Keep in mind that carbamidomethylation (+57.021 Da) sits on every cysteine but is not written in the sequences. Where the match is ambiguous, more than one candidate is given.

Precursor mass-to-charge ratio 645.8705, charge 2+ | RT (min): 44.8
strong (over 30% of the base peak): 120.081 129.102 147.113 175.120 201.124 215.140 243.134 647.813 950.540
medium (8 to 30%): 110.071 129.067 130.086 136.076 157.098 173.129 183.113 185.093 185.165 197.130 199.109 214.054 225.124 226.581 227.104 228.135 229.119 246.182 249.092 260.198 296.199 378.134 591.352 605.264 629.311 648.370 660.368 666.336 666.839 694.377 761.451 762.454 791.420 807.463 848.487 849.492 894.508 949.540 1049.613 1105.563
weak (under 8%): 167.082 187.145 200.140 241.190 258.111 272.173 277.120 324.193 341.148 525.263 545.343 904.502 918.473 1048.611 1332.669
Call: EIVTSLGPAYIK (secure)
PTMs: none; Formula: C60H99N13O18; Theoretical neutral mass: 1289.7231 Da; Precursor mass error: +2.6 ppm; Matched intensity: 34%; Backbone bonds with an ion: 8 of 11; Neutral mass: 1289.726 Da
Peak assignments: 147.11: y_1, 260.20: y_2, 591.35: y_5, 648.37: y_6, 761.45: y_7, 848.49: y_8, 949.54: y_9, 1048.61: y_10, 243.13: b_2, 129.10: y_1-18, 130.09: y_1-17, 225.12: b_2-18, 324.19: b_3-18, 215.14: a_2, 136.08: imm. Y

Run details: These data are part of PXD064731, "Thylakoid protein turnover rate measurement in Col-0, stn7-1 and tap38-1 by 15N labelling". This sample is of Arabidopsis thaliana origin. Recorded for this sample: strain: Col-0; genotype: wild type; treatment: 15N metabolic labelling. enzyme=trypsin. The peptide ions were fragmented by HCD; the mass spectrometer was Orbitrap Exploris 240.